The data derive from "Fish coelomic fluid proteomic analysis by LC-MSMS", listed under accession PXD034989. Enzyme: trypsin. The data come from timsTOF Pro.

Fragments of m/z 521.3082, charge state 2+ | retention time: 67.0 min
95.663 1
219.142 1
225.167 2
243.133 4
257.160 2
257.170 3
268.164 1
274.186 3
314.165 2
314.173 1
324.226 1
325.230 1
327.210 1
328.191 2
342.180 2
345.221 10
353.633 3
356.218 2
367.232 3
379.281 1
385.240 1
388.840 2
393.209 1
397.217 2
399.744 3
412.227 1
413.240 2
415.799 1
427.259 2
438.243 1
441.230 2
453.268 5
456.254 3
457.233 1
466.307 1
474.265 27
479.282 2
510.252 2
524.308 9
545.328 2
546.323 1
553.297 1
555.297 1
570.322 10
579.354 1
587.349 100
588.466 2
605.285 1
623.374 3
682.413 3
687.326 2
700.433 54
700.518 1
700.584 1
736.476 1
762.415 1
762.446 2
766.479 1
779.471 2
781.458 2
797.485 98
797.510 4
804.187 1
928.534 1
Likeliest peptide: LMPILEAVR
ID confidence: confident
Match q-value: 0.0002; Precursor neutral mass: 1040.602 Da; Residues whose order the peaks leave open: L1-M2, V8-R9
What each peak is:
m/z 274.19: y2
m/z 345.22: y3
m/z 474.27: y4
m/z 587.35: y5
m/z 700.43: y6
m/z 797.49: y7
m/z 342.18: b3
m/z 257.16: y2-NH3
m/z 327.21: y3-H2O
m/z 456.25: y4-H2O
m/z 570.32: y5-NH3
m/z 779.47: y7-H2O
m/z 243.13: int LE
m/z 324.23: int PIL
m/z 356.22: int ILE
m/z 413.24: int LEAV
m/z 453.27: int PILE
m/z 524.31: int PILEA
m/z 623.37: int PILEAV